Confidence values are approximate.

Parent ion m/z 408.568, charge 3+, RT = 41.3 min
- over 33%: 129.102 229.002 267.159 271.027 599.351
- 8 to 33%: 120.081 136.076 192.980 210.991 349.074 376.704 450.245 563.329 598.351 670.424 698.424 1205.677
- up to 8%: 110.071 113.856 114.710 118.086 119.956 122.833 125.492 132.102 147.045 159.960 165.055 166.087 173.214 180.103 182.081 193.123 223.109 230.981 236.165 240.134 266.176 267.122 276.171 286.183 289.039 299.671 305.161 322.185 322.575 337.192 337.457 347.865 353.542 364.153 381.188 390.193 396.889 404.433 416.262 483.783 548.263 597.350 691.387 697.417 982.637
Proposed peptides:
* EKFKQIQRF (prob. 0.98)
Mods: none
Chemical formula: C57H90N16O14
Calculated monoisotopic mass: 1222.6822 Da
Bond coverage: 6 of 8
Taxon: Homo sapiens
Measured neutral mass: 1222.682 Da
Order not shown by the fragments: E1-K2, F3-K4
Peak labels: Imm-F (120.081), y1 (166.087), b2-H2O (240.134), b4++ (267.159), y2-NH3 (305.161), y2 (322.185), y3 (450.245), y7++ (483.783), y4 (563.329), y5 (691.387)

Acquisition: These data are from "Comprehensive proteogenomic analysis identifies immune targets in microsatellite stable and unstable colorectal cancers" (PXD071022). Source species: Homo sapiens. Proteolytic digestion was not part of the sample preparation. Analysis was carried out on Orbitrap Ascend.